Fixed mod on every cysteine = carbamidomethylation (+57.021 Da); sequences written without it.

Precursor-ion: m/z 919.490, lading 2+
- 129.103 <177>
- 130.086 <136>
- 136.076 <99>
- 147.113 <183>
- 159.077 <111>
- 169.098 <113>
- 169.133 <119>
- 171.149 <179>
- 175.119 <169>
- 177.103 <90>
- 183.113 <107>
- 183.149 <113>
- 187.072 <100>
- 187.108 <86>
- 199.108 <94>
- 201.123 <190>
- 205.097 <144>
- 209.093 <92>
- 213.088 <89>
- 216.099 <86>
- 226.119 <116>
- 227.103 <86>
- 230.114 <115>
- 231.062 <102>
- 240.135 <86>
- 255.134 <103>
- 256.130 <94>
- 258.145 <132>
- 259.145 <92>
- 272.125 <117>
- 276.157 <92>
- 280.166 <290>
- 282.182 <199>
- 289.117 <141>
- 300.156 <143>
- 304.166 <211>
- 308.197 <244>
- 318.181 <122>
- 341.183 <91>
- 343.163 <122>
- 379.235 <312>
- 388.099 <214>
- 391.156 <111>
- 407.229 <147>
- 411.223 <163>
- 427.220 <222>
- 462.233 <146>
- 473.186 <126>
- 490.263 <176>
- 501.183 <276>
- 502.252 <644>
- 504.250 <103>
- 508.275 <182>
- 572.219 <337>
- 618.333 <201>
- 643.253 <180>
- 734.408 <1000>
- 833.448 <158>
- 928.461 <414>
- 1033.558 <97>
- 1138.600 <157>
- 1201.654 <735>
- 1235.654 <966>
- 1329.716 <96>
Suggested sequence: ADVGFLPPLPTLDPEEK (confidence 99%)
Modifications: none | Elemental formula: C85H132N18O27 | Calculated mass: 1836.9509 Da | Stretches of unproven order: A1-D2, V3-G4, F5-L6, P8-L9, P10-D13, P14-E15
Interpreted peaks: 129.103 (y1-H2O) | 130.086 (y1-NH3) | 147.113 (y1) | 159.077 (a2) | 187.072 (b2) | 258.145 (a3) | 272.125 (internal DVG) | 276.157 (y2) | 304.166 (internal VGF) | 308.197 (internal LPP) | 318.181 (internal GFL) | 343.163 (b4) | 427.220 (internal PTLD) | 502.252 (y4) | 618.333 (y11^2) | 928.461 (y8) | 1138.600 (y10) | 1235.654 (y11)

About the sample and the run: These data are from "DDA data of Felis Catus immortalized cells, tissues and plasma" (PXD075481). Sample origin: Felis catus. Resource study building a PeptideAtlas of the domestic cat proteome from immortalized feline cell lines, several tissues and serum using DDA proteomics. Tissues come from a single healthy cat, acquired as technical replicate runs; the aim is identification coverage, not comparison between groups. Recorded for this sample: material: brain tissue; health: healthy. enzyme=trypsin. The instrument in this experiment was Q Exactive HF; ions were fragmented by HCD.